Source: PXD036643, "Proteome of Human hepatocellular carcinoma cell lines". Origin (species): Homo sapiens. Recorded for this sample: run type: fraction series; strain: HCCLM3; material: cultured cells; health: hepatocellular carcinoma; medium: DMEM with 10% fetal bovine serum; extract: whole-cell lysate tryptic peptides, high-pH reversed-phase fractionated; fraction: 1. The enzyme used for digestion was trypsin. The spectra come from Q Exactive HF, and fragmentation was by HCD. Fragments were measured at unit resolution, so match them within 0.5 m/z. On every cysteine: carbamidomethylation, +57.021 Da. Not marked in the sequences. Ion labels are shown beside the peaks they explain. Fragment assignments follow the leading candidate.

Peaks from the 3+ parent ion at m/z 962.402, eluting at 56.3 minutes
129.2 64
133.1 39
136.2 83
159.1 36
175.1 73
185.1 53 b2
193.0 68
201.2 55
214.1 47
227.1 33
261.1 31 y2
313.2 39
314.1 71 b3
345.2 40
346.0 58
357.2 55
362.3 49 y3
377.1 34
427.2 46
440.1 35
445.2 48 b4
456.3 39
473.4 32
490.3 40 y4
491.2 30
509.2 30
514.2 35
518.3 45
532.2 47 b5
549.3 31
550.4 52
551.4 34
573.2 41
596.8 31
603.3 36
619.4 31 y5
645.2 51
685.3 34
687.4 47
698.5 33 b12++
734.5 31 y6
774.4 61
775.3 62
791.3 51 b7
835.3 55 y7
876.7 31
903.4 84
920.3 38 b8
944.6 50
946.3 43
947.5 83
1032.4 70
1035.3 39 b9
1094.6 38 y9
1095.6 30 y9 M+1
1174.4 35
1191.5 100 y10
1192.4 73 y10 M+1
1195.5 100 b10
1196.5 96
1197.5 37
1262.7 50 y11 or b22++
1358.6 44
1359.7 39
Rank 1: SPEMSMQEDCISDIAPMQTDEQTNK
Conf.: 99%
Calculated monoisotopic mass: 2884.1871 Da
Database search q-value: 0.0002
Protein: Protein O-GlcNAcase (OGA, O60502)
Position in protein: 511-535
Organism: Homo sapiens
Neutral mass: 2884.184 Da
Order not shown by the fragments: S1-P2, M6-Q7, I11-S12, D13-A15, M17-Q18, N24-K25